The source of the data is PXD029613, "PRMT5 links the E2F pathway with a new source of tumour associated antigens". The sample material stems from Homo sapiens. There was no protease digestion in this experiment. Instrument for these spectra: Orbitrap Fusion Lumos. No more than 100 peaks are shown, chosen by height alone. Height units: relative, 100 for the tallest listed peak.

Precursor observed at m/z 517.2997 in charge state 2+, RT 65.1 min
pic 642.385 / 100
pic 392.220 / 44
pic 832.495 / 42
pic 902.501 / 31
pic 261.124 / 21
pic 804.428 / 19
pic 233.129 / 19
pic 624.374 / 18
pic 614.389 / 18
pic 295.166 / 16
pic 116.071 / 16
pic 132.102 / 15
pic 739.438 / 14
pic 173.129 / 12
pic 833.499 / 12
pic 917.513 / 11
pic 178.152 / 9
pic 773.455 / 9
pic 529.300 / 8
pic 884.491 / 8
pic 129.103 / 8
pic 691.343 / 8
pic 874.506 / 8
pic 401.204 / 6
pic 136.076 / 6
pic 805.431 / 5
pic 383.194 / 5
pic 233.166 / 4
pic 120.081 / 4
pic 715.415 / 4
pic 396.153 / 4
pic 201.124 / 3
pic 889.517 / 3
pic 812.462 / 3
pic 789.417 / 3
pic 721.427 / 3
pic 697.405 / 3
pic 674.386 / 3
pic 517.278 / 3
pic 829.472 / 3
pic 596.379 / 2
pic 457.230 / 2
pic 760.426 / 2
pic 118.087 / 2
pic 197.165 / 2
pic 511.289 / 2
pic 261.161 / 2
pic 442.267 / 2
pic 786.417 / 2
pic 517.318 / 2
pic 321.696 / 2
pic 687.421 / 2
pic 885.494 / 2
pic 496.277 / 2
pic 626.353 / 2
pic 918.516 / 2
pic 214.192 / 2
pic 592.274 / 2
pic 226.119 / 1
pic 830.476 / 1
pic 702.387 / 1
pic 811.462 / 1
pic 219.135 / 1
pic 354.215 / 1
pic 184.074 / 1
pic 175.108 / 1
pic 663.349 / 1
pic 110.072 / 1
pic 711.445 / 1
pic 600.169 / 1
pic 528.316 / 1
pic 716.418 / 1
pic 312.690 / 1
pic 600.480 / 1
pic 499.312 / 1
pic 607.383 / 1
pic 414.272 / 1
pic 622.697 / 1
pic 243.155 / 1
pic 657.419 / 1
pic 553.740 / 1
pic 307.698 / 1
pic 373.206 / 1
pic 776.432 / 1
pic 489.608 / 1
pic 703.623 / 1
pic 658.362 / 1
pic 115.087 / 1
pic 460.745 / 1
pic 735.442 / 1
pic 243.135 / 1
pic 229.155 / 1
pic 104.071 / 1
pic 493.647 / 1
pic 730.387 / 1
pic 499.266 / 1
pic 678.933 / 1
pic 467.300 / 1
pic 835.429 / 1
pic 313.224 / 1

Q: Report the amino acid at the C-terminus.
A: L/I = leucine or isoleucine.

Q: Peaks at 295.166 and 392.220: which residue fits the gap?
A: Peak-to-peak difference 97.054; matches proline (P), residue mass 97.053.

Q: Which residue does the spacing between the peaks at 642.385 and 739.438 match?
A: Difference 97.053, in line with proline (P) (residue mass 97.053).

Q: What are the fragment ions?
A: 132.102: y(1), 136.076: imm(Y), 173.129: internal SI-CO, 201.124: internal SI, 214.192: a(2), 233.129: internal PY-CO, 261.124: internal PY, 295.166: y(2), 312.690: b(6)-H2O^2, 313.224: b(3), 321.696: b(6)^2, 392.220: y(3), 401.204: internal IAES, 414.272: a(4), 442.267: b(4), 511.289: b(5)-H2O, 529.300: b(5), 614.389: a(6), 624.374: b(6)-H2O, 642.385: b(6), 711.445: a(7), 721.427: b(7)-H2O, 739.438: b(7), 874.506: a(8), 884.491: b(8)-H2O, 885.494: b(8)-H2O 13C, 902.501: b(8)

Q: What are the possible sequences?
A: KIAESIPYL, probability 0.99

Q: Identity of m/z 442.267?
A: m/z 442.267 is due to b(4), that is, the first 4 residues (KIAE), charge 1+.

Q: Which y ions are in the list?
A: y1, y2 and y3.

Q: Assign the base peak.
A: m/z 642.385 is labelled b(6), which refers to the first 6 residues (KIAESI), charge 1+.